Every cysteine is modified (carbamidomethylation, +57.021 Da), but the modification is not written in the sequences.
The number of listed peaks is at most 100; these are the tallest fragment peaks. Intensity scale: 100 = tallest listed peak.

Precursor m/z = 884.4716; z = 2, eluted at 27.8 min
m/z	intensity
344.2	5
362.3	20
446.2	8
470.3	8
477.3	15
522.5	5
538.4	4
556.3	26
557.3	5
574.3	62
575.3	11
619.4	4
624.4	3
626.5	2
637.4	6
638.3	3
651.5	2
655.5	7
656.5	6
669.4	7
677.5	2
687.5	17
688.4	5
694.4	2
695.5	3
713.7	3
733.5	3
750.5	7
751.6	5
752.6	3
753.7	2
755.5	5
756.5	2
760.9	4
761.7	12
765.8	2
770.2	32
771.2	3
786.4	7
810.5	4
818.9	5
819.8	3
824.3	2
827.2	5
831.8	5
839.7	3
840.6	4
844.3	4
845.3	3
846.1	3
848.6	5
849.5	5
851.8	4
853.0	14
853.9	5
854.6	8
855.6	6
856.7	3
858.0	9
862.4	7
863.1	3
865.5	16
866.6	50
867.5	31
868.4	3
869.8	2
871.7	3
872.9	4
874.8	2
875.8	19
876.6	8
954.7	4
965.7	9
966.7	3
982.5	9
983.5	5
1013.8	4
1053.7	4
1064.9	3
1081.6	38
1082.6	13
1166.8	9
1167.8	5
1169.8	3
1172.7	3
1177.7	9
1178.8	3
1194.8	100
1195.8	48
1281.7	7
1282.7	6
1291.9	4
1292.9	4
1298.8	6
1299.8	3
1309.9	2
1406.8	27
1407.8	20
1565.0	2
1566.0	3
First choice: NDQQIRGAVVLPN[Deamidated]GTGK
Conf.: confident
Alternative assignments: none
Precursor mass error: +0.6 ppm
Matched intensity: 57%
Source protein: Large ribosomal subunit protein uL1 (rplA, Q06797)
Location: 55-71
Organism: Bacillus subtilis
Stretches of unproven order: N1-D2, Q3-R6, G7-V9, G14-T15, G16-K17
Fragment matches: b11 = 1194.8; y6 = 574.3; b11 iso1 = 1195.8; b10 = 1081.6; y15²⁺ = 770.2; b13 = 1406.8; y6-H2O = 556.3; b13 iso1 = 1407.8; y4 = 362.3; p-H2O²⁺ = 875.8; y7 = 687.5; b8-H2O = 865.5; y5 = 477.3; b10 iso1 = 1082.6; y6 iso1 = 575.3; a11 = 1166.8; b9 = 982.5; b11-NH3 = 1177.7; y7-H2O = 669.4; y4-H2O = 344.2; b9 iso1 = 983.5; y7 iso1 = 688.4; b6 = 755.5; b12 = 1291.9; b11-NH3 iso1 = 1178.8; b15 = 1565.0; b6 iso1 = 756.5

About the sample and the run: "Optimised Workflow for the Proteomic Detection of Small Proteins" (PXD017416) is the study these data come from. Sampled organism(s): Bacillus subtilis subsp. subtilis str. 168. Cleavage enzyme: trypsin. MS/MS fragmentation: CID. The fragment scans are low resolution (about ±0.5 m/z).